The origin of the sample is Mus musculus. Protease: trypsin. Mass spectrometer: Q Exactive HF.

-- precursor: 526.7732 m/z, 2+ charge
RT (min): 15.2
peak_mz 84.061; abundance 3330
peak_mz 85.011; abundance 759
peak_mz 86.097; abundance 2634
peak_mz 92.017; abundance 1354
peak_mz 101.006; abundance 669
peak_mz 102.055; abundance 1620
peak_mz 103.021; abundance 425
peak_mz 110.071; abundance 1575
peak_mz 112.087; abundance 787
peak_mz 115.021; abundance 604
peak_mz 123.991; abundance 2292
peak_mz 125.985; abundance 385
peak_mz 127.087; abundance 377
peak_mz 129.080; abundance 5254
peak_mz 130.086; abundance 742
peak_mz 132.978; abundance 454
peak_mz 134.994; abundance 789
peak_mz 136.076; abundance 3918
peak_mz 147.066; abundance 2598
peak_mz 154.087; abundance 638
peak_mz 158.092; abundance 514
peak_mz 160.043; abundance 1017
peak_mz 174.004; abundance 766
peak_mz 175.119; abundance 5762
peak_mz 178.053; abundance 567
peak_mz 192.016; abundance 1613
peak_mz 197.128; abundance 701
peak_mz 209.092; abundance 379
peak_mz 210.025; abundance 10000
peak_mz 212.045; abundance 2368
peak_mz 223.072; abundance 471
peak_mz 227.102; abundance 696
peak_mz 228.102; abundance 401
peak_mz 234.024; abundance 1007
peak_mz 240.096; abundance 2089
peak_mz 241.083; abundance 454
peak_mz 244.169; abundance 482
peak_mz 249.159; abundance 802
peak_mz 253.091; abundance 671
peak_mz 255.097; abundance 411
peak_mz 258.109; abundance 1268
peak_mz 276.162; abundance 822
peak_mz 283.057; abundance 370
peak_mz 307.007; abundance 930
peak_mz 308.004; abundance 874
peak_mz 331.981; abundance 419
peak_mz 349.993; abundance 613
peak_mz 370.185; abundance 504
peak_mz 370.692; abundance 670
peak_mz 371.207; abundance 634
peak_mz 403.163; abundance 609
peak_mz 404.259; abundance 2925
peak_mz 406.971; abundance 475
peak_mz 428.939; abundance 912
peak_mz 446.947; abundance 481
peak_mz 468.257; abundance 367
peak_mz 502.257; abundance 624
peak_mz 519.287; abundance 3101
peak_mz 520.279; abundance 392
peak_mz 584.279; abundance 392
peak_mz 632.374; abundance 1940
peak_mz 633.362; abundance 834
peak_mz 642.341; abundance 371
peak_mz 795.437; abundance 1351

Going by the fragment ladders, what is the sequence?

Neutral mass 1051.532 Da (precursor m/z 526.7732, 2+).

In the y series, reading runs from the C-terminus and begins at water plus a proton (19.018):
y1 175.119: +156.101 = R
y2 276.162: +101.043 = T
y3 404.259: +128.097 = K
y4 519.287: +115.028 = D
y5 632.374: +113.087 = L/I
y6 795.437: +163.063 = Y
End of the y ladder to MH+: 257.10 = a gap consistent with A + W, or C(+57.02) + P, or E + Q

These steps get as far as <gap 257.10>YLDKTR, leaving the gaps open. I and L are not distinguished.

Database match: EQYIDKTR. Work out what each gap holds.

- EQ: calculated 257.101, observed 257.10
Total: 1051.530 Da calculated, 1051.532 Da from the precursor.

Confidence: almost certain
Labelled peaks:
- imm. L/I, 86.097
- a1, 102.055
- imm. R-NH3, 112.087
- imm. Y, 136.076
- y1-NH3, 158.092
- y1, 175.119
- b2-H2O, 240.096
- b2-NH3, 241.083
- b2, 258.109
- y2, 276.162
- b3-H2O, 403.163
- y3, 404.259
- y4-NH3, 502.257
- y4, 519.287
- internal-YIDK, 520.279
- y5, 632.374
- y6, 795.437